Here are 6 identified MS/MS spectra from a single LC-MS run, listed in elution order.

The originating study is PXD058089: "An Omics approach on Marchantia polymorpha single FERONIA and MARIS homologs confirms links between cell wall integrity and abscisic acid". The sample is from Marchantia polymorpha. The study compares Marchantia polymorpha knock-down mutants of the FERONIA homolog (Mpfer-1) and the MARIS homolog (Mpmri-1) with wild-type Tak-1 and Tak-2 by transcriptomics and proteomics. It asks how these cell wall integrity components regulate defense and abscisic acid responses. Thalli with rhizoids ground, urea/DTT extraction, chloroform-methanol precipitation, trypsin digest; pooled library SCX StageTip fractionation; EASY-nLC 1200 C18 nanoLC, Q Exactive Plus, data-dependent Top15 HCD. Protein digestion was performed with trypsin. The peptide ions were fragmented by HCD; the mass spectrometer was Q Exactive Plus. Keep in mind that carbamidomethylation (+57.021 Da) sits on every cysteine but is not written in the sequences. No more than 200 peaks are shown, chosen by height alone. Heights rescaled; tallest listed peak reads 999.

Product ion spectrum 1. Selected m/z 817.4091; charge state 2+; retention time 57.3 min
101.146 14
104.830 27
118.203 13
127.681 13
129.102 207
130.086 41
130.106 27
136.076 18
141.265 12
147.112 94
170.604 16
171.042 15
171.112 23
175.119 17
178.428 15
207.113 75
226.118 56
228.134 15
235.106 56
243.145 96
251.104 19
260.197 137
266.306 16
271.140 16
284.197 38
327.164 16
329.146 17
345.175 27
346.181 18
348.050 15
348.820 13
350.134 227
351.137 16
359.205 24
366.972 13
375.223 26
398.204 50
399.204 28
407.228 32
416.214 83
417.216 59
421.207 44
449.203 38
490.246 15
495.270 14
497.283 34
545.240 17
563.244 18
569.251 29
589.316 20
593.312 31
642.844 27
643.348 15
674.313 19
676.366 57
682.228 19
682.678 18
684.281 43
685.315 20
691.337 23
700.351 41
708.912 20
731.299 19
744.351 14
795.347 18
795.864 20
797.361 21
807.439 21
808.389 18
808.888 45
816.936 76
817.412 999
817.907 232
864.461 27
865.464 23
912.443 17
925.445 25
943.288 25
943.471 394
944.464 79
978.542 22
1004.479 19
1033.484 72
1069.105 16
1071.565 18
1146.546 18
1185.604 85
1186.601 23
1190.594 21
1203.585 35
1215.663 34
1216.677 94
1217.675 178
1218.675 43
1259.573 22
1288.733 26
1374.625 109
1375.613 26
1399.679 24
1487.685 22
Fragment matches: 147.112 (y1 +K); 260.197 (y2 +I); 375.223 (y3 +D); 490.246 (y4 +D); 589.316 (y5 +V); 943.471 (y9); 1071.565 (y10 +K); 1185.604 (y11 +N); 593.312 (y11++); 642.844 (y12++ +V); 700.351 (y13++ +D); 235.106 (b2 +SF); 350.134 (b3 +D); 449.203 (b4 +V); 563.244 (b5 +N); 691.337 (b6 +K); 1259.573 (b12); 1374.625 (b13 +D); 1487.685 (b14 +I); 744.351 (b14++); 129.102 (y1-H2O); 130.086 (y1-NH3); 925.445 (y9-H2O); 545.240 (b5-H2O); 674.313 (b6-NH3); 207.113 (a2); 421.207 (a4); 808.389 (prec-H2O++); 808.888 (prec-NH3++); 226.118 (internal PGA); 243.145 (internal NK); 329.146 (internal DVN); 569.251 (internal PGAEVD); 130.106 (y1-H2O 13C); 351.137 (b3 13C); 643.348 (y12++ 13C); 1186.601 (y11 13C)
Putative peptide: SFDVNKPGAEVDDIK 99%
Elemental formula: C71H112N18O26
Bond coverage: 10 of 14

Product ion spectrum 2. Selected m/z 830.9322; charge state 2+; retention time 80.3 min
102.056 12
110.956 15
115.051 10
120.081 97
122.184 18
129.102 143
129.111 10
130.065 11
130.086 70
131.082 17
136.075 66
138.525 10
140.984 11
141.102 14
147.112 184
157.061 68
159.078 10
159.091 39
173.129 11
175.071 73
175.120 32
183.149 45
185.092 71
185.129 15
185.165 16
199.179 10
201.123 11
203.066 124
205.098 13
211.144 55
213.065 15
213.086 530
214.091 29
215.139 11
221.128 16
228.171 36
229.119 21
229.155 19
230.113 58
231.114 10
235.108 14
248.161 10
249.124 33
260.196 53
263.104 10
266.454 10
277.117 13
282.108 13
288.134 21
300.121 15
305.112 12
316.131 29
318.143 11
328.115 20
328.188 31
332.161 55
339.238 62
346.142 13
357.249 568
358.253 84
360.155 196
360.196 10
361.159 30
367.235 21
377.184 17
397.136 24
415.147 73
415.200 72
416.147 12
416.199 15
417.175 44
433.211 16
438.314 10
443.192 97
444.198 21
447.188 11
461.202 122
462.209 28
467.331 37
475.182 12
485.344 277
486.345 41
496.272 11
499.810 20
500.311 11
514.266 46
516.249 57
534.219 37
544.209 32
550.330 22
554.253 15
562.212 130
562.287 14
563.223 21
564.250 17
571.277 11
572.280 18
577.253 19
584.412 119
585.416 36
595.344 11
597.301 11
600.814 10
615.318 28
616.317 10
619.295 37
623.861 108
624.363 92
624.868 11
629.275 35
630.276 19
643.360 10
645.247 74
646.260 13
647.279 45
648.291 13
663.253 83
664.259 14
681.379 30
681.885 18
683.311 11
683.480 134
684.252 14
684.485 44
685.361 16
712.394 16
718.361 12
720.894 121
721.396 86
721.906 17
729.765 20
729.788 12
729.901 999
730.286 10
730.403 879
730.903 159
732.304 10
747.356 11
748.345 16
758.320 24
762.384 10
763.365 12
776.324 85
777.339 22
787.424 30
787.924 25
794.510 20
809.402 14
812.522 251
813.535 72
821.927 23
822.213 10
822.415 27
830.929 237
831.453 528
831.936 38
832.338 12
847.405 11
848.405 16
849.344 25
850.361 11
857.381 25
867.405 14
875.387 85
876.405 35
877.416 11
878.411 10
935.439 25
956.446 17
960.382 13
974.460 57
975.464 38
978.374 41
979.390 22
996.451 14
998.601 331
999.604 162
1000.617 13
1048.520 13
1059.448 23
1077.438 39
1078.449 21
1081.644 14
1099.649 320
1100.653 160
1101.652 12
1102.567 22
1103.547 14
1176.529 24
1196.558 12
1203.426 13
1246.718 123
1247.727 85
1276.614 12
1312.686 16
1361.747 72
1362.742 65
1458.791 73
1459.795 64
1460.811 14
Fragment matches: 147.112 (y1 +K); 260.196 (y2 +L); 357.249 (y3 +P); 485.344 (y4 +K); 584.412 (y5 +V); 683.480 (y6 +V); 812.522 (y7 +E); 998.601 (y8 +W); 499.810 (y8++); 1099.649 (y9 +T); 550.330 (y9++); 1246.718 (y10 +F); 623.861 (y10++); 1361.747 (y11 +D); 681.379 (y11++); 1458.791 (y12 +P); 729.901 (y12++); 787.424 (y13++ +D); 203.066 (b2 +SD); 300.121 (b3 +P); 415.147 (b4 +D); 562.212 (b5 +F); 663.253 (b6 +T); 849.344 (b7 +W); 978.374 (b8 +E); 1077.438 (b9 +V); 1176.529 (b10 +V); 129.102 (y1-H2O); 130.086 (y1-NH3); 339.238 (y3-H2O); 467.331 (y4-H2O); 794.510 (y7-H2O); 1081.644 (y9-H2O); 720.894 (y12-H2O++); 282.108 (b3-H2O); 397.136 (b4-H2O); 544.209 (b5-H2O); 645.247 (b6-H2O); 960.382 (b8-H2O); 1059.448 (b9-H2O); 175.071 (a2); 534.219 (a5); 821.927 (prec-H2O++); 822.415 (prec-NH3++); 830.929 (prec++); 183.149 (internal PL-CO); 185.092 (internal DP-CO); 201.123 (internal EV-CO); 211.144 (internal PL); 213.086 (internal DP); 221.128 (internal FT-CO); 228.171 (internal VK); 229.119 (internal EV); 231.114 (internal FT-H2O); 235.108 (internal DF-CO); 249.124 (internal FT); 263.104 (internal DF); 288.134 (internal TW); 316.131 (internal WE); 328.115 (internal DPD); 328.188 (internal EVV); 360.155 (internal PDF); 415.200 (internal WEV); 417.175 (internal TWE); 461.202 (internal PDFT); 475.182 (internal DPDF); 514.266 (internal WEVV); 647.279 (internal PDFTW); 776.324 (internal PDFTWE); 102.056 (imm E); 120.081 (imm F); 159.091 (imm W); 214.091 (internal DP 13C); 358.253 (y3 13C); 361.159 (internal PDF 13C); 416.147 (b4 13C); 462.209 (internal PDFT 13C); 486.345 (y4 13C); 500.311 (y8++ 13C); 585.416 (y5 13C); 624.363 (y10++ 13C); 624.868 (y10++ 13C2); 664.259 (b6 13C); 681.885 (y11++ 13C); 684.485 (y6 13C); 721.396 (y12-H2O++ 13C); 730.403 (y12++ 13C); 730.903 (y12++ 13C2); 787.924 (y13++ 13C); 999.604 (y8 13C); 1078.449 (b9 13C); 1100.653 (y9 13C); 1101.652 (y9 13C2); 1247.727 (y10 13C); 1362.742 (y11 13C); 1459.795 (y12 13C)
Putative peptide: SDPDFTWEVVKPLK 99%
Elemental formula: C78H117N17O23
Bond coverage: 13 of 13

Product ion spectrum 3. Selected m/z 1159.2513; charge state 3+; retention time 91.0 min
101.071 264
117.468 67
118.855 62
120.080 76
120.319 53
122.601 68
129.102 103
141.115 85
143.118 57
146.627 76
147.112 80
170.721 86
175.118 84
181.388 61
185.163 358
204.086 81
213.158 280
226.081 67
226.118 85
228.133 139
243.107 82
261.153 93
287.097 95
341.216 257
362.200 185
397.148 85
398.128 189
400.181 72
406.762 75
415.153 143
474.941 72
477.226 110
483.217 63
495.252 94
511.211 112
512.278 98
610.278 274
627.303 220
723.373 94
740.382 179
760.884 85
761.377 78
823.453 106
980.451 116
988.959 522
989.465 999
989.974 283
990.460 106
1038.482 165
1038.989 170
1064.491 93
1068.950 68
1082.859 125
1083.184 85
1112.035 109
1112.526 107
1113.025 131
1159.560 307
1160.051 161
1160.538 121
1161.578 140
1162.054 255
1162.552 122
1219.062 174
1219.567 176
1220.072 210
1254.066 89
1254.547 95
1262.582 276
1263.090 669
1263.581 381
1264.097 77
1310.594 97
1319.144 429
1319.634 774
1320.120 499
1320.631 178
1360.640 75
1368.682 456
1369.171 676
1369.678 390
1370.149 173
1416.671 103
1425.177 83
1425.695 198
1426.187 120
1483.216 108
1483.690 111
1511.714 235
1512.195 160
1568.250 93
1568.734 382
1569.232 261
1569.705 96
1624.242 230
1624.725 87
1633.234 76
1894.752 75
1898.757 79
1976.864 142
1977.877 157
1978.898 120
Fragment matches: 147.112 (y1 +K); 261.153 (y2 +N); 362.200 (y3 +T); 477.226 (y4 +D); 760.884 (y13++); 988.959 (y17++); 1038.482 (y18++ +V); 1112.035 (y19++ +F); 1161.578 (y20++ +V); 1219.062 (y21++ +D); 1262.582 (y22++ +S); 1319.144 (y23++ +L); 1368.682 (y24++ +V); 1568.250 (y28++); 213.158 (b2 +IV); 341.216 (b3 +Q); 512.278 (b5 +NG); 627.303 (b6 +D); 740.382 (b7 +I); 129.102 (y1-H2O); 980.451 (y17-NH3++); 1254.066 (y22-NH3++); 495.252 (b5-NH3); 610.278 (b6-NH3); 185.163 (a2); 287.097 (internal NGD); 400.181 (internal NGDI); 415.153 (internal QNGD); 101.071 (imm Q); 120.080 (imm F); 989.465 (y17++ 13C); 989.974 (y17++ 13C2); 1038.989 (y18++ 13C); 1219.567 (y21++ 13C); 1220.072 (y21++ 13C2); 1263.090 (y22++ 13C)
Putative peptide: IVQNGDIVLSDVFVPDEDRLANINSFQDTNK 99%
Elemental formula: C151H239N41O53
Bond coverage: 17 of 30

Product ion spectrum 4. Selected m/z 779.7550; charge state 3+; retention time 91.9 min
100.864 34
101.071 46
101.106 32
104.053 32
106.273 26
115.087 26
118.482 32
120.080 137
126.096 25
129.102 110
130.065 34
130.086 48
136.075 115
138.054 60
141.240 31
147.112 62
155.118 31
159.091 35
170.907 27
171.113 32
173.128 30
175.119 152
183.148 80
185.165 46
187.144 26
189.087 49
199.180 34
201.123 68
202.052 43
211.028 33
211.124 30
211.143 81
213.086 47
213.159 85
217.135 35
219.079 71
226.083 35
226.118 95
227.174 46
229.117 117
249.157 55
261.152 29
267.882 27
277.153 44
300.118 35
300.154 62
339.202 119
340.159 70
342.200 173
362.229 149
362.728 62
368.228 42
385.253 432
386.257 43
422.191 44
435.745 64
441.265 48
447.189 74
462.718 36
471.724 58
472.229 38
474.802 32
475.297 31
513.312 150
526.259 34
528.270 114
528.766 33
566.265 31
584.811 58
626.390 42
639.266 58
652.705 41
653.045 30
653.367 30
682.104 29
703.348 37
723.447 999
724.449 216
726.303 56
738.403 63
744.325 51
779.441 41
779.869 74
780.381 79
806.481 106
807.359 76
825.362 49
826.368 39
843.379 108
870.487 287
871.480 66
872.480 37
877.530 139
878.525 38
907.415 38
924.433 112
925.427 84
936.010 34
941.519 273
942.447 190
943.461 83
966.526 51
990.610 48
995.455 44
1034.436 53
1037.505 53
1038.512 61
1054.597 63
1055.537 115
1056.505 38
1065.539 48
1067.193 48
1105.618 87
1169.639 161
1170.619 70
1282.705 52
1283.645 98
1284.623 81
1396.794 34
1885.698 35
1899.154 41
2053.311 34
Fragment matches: 175.119 (y1 +R); 385.253 (y3 +PL); 513.312 (y4 +Q); 626.390 (y5 +L); 723.447 (y6 +P); 362.229 (y6++); 870.487 (y7 +M(ox)); 435.745 (y7++); 941.519 (y8 +A); 1054.597 (y9 +I); 1169.639 (y10 +D); 1282.705 (y11 +I); 744.325 (b7); 843.379 (b8 +V); 942.447 (b9 +V); 1055.537 (b10 +I); 1283.645 (b12 +ID); 368.228 (y3-NH3); 806.481 (y7-CH4SO); 990.610 (y9-CH4SO); 213.086 (b2-H2O); 300.118 (b3-H2O); 639.266 (b6-H2O); 726.303 (b7-H2O); 825.362 (b8-H2O); 924.433 (b9-H2O); 1037.505 (b10-H2O); 1038.512 (b10-NH3); 183.148 (internal PL-CO); 185.165 (internal VI-CO); 189.087 (internal TS); 199.180 (internal II-CO); 201.123 (internal ID-CO); 211.143 (internal PL); 213.159 (internal VI); 219.079 (internal AM(ox)); 226.118 (internal PQ); 227.174 (internal II); 229.117 (internal ID); 300.154 (internal DIA); 339.202 (internal PLQ); 340.159 (internal PQN); 342.200 (internal IID); 441.265 (internal VIID); 447.189 (internal DIAM(ox)); 526.259 (internal PQNSV); 101.071 (imm Q); 104.053 (imm M); 362.728 (y6++ 13C); 386.257 (y3 13C); 724.449 (y6 13C); 826.368 (b8-H2O 13C)
Putative peptide: ETSPQNSVVIIDIAM(ox)PLQPLR 99%
Elemental formula: C102H173N27O33S
Bond coverage: 13 of 20

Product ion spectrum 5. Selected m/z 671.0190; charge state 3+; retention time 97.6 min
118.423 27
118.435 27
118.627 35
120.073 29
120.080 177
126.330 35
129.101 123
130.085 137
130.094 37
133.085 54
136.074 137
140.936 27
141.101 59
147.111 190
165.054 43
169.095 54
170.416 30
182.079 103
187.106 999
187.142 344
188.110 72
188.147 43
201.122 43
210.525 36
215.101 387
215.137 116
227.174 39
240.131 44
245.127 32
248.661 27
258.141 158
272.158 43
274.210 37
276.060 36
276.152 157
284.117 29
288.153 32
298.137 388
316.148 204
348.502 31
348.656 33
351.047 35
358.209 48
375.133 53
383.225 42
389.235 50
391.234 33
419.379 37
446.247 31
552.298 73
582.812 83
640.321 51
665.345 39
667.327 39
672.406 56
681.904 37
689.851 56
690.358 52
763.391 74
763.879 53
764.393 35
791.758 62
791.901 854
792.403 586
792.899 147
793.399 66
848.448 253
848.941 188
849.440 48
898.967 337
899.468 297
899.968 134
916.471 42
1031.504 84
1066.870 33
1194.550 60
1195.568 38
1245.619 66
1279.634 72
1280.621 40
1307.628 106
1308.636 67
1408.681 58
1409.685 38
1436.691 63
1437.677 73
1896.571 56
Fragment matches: 147.111 (y1 +K); 276.152 (y2 +E); 389.235 (y3 +I); 552.298 (y4 +Y); 667.327 (y5 +D); 582.812 (y9++); 1279.634 (y10 +D); 640.321 (y10++); 689.851 (y11++ +V); 763.391 (y12++ +F); 791.901 (y13++ +G); 848.448 (y14++ +L); 898.967 (y15++ +T); 215.101 (b2 +DV); 316.148 (b3 +T); 129.101 (y1-H2O); 130.085 (y1-NH3); 258.141 (y2-H2O); 298.137 (b3-H2O); 187.106 (a2); 288.153 (a3); 187.142 (internal TL-CO); 201.122 (internal VT); 215.137 (internal TL); 227.174 (internal LL); 272.158 (internal TLG); 120.080 (imm F); 136.074 (imm Y); 188.110 (a2 13C); 188.147 (internal TL-CO 13C); 690.358 (y11++ 13C); 792.403 (y13++ 13C); 792.899 (y13++ 13C2); 793.399 (y13++ 13C3); 899.468 (y15++ 13C); 899.968 (y15++ 13C2)
Putative peptide: DVTLGFVDLLRDDYIEK 99%
Elemental formula: C91H143N21O30
Bond coverage: 12 of 16

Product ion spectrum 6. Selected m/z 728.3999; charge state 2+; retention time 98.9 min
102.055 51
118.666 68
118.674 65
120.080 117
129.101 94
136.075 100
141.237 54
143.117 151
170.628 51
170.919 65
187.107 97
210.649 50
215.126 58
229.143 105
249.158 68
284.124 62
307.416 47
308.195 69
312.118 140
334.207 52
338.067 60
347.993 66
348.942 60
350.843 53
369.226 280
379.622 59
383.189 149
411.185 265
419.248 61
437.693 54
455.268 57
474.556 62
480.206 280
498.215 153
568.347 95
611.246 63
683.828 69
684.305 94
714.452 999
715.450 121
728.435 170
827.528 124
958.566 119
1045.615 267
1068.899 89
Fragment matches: 714.452 (y6); 827.528 (y7 +L); 958.566 (y8 +M); 1045.615 (y9 +S); 312.118 (b3 +(pyro)-QEA); 411.185 (b4 +V); 498.215 (b5 +S); 129.101 (y1-H2O); 480.206 (b5-H2O); 611.246 (b6-H2O); 284.124 (a3); 383.189 (a4); 187.107 (internal VS); 308.195 (internal LPP); 568.347 (internal PPLFL); 102.055 (imm E); 120.080 (imm F); 715.450 (y6 13C)
Putative peptide: (pyro)-QEAVSMLPPLFLK 90%
Elemental formula: C69H110N14O18S
Bond coverage: 5 of 12